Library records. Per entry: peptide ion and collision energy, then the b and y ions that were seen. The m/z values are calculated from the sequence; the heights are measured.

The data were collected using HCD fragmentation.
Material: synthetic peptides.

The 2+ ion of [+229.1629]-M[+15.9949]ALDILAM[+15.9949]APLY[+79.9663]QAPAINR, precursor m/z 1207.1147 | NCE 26
• 175.119 | 34 y1
• 289.162 | 34 y2
• 377.206 | 24 b1
• 402.246 | 17 y3
• 448.243 | 11 b2
• 561.327 | 33 b3
• 570.336 | 100 y5
• 641.373 | 34 y6
• 676.354 | 93 b4
• 769.432 | 15 y7
• 789.438 | 55 b5
• 902.522 | 76 b6
• 973.559 | 51 b7
• 1012.461 | 8 y8
• 1120.594 | 51 b8
• 1191.631 | 71 b9
• 1222.598 | 94 y10
• 1293.635 | 60 y11
• 1440.671 | 29 y12
• 1511.708 | 46 y13
• 1624.792 | 26 y14
• 1737.876 | 29 y15
• 1772.857 | 9 b13
• 1843.894 | 17 b14
• 1852.903 | 12 y16

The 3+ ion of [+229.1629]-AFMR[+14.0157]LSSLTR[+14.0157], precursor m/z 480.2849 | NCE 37
• 189.135 | 100 y1
• 290.182 | 10 y2
• 301.207 | 28 b1
• 375.220 | 18 b4(2+)
• 403.266 | 11 y3
• 430.769 | 3 y7(2+)
• 448.276 | 69 b2
• 475.278 | 6 b6(2+)
• 490.298 | 33 y4
• 496.289 | 10 y8(2+)
• 518.794 | 36 b7(2+)
• 569.824 | 17 y9(2+)
• 575.336 | 25 b8(2+)
• 577.330 | 87 y5
• 579.316 | 37 b3
• 625.860 | 18 b9(2+)
• 690.414 | 51 y6

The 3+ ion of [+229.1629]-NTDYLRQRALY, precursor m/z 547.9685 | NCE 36
• 182.081 | 17 y1
• 295.165 | 4 y2
• 344.213 | 6 b1
• 403.735 | 6 y6(2+)
• 445.261 | 9 b2
• 460.277 | 28 y7(2+)
• 496.772 | 7 b6(2+)
• 522.303 | 4 y4
• 541.809 | 85 y8(2+)
• 560.288 | 100 b3
• 560.801 | 4 b7(2+)
• 599.322 | 2 y9(2+)
• 649.846 | 4 y10(2+)
• 650.362 | 13 y5
• 723.351 | 20 b4
• 836.435 | 4 b5

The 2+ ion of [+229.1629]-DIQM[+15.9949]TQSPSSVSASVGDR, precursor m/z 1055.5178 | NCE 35
• 175.119 | 64 y1
• 345.197 | 100 b1
• 347.167 | 12 y3
• 446.236 | 8 y4
• 458.281 | 56 b2
• 533.268 | 12 y5
• 586.340 | 72 b3
• 604.305 | 8 y6
• 691.337 | 24 y7
• 733.375 | 12 b4
• 790.405 | 12 y8
• 834.423 | 8 b5
• 877.437 | 8 y9
• 962.481 | 12 b6
• 964.469 | 8 y10
• 1049.513 | 16 b7
• 1061.522 | 72 y11
• 1148.554 | 48 y12
• 1276.613 | 40 y13
• 1377.661 | 40 y14

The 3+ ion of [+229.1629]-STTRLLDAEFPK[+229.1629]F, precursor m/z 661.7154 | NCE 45
• 166.086 | 8 y1
• 310.702 | 7 y3(2+)
• 317.202 | 17 b1
• 338.203 | 37 b4(2+)
• 384.236 | 14 y4(2+)
• 394.745 | 6 b5(2+)
• 418.250 | 22 b2
• 451.287 | 8 b6(2+)
• 508.801 | 83 b7(2+)
• 519.298 | 18 b3
• 523.344 | 32 y2
• 544.319 | 11 b8(2+)
• 608.840 | 32 b9(2+)
• 620.397 | 100 y3
• 675.399 | 7 b4
• 682.375 | 3 b10(2+)
• 767.465 | 21 y4
• 788.483 | 7 b5
• 896.508 | 4 y5
• 901.567 | 4 b6
• 967.545 | 6 y6
• 1016.594 | 23 b7
• 1087.631 | 4 b8
• 1216.673 | 12 b9

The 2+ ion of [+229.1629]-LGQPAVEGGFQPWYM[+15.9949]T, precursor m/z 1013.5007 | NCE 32
• 267.101 | 35 y2
• 343.254 | 19 b1
• 400.276 | 11 b2
• 430.164 | 47 y3
• 528.334 | 79 b3
• 616.244 | 6 y4
• 625.387 | 4 b4
• 696.424 | 38 b5
• 713.296 | 80 y5
• 795.493 | 56 b6
• 924.535 | 46 b7
• 981.557 | 22 b8
• 1038.578 | 29 b9
• 1185.646 | 39 b10
• 1313.705 | 100 b11
• 1596.837 | 3 b13

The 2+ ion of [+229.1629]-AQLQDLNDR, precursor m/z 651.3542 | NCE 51
• 175.119 | 100 y1
• 290.146 | 10 y2
• 301.207 | 68 b1
• 404.189 | 7 y3
• 429.266 | 97 b2
• 517.273 | 33 y4
• 542.350 | 22 b3
• 632.300 | 3 y5
• 670.409 | 7 b4
• 760.358 | 1 y6
• 785.435 | 19 b5
• 873.442 | 1 y7

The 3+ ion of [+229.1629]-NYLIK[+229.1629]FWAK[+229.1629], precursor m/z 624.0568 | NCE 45
• 344.213 | 87 b1
• 376.276 | 60 y1
• 447.313 | 56 y2
• 507.276 | 97 b2
• 545.855 | 21 b5(2+)
• 569.363 | 5 y5(2+)
• 619.389 | 14 b6(2+)
• 620.361 | 100 b3
• 625.905 | 6 y6(2+)
• 633.392 | 46 y3
• 682.447 | 3 y7(2+)
• 712.429 | 3 b7(2+)
• 733.445 | 48 b4
• 747.947 | 2 b8(2+)
• 763.979 | 1 y8(2+)
• 780.461 | 44 y4
• 1090.703 | 6 b5
• 1137.719 | 6 y5
• 1250.802 | 2 y6

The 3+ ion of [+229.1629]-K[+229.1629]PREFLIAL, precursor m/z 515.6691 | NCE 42
• 132.102 | 57 y1
• 203.139 | 33 y2
• 294.218 | 8 b1(2+)
• 316.223 | 2 y3
• 420.795 | 8 b3(2+)
• 429.307 | 2 y4
• 485.316 | 30 b4(2+)
• 558.850 | 94 b5(2+)
• 587.428 | 13 b1
• 615.392 | 100 b6(2+)
• 671.934 | 26 b7(2+)
• 707.453 | 5 b8(2+)
• 958.572 | 5 y8
• 1116.693 | 3 b5
• 1229.777 | 7 b6

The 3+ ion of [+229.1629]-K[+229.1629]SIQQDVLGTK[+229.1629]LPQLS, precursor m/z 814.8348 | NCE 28
• 219.134 | 3 y2
• 294.218 | 2 b1(2+)
• 394.276 | 8 b3(2+)
• 444.245 | 54 y4
• 458.305 | 15 b4(2+)
• 508.321 | 3 y7(2+)
• 522.334 | 16 b5(2+)
• 536.832 | 7 y8(2+)
• 557.329 | 15 y5
• 579.848 | 89 b6(2+)
• 587.428 | 2 b1
• 593.374 | 7 y9(2+)
• 629.382 | 100 b7(2+)
• 685.924 | 82 b8(2+)
• 714.435 | 21 b9(2+)
• 764.959 | 17 b10(2+)
• 787.544 | 2 b3
• 914.587 | 9 y6
• 915.603 | 7 b4
• 943.588 | 36 b11(2+)
• 1000.130 | 83 b12(2+)
• 1015.635 | 7 y7
• 1072.656 | 36 y8
• 1112.685 | 4 b14(2+)
• 1158.688 | 3 b6
• 1185.740 | 19 y9
• 1257.757 | 3 b7
• 1284.809 | 9 y10
• 1370.841 | 3 b8
• 1399.836 | 3 y11

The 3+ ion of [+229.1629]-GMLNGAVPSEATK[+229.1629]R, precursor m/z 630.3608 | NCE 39
• 175.119 | 64 y1
• 287.192 | 16 b1
• 352.734 | 40 y4(2+)
• 418.232 | 38 b2
• 460.772 | 4 y6(2+)
• 509.298 | 88 y7(2+)
• 531.316 | 28 b3
• 558.832 | 10 y8(2+)
• 594.351 | 3 y9(2+)
• 622.862 | 13 y10(2+)
• 633.424 | 3 y3
• 645.359 | 15 b4
• 679.883 | 11 y11(2+)
• 702.381 | 68 b5
• 736.425 | 17 y12(2+)
• 773.418 | 100 b6
• 833.504 | 4 y5
• 857.982 | 17 b13(2+)
• 872.486 | 33 b7
• 920.536 | 8 y6
• 1017.589 | 69 y7
• 1116.657 | 7 y8
• 1244.716 | 4 y10

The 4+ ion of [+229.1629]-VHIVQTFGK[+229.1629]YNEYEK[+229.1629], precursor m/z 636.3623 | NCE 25
• 290.194 | 40 b3(2+)
• 339.729 | 40 b4(2+)
• 376.276 | 20 y1
• 403.758 | 70 b5(2+)
• 454.282 | 30 b6(2+)
• 466.298 | 60 b2
• 490.306 | 10 b9(3+)
• 505.318 | 20 y2
• 579.382 | 40 b3
• 579.647 | 10 y10(3+)
• 622.333 | 20 y11(3+)
• 625.689 | 20 b12(3+)
• 668.382 | 30 y3
• 678.450 | 40 b4
• 744.909 | 90 y8(2+)
• 797.424 | 10 y4
• 818.443 | 70 y9(2+)
• 868.967 | 90 y10(2+)
• 932.996 | 100 y11(2+)
• 982.530 | 10 y12(2+)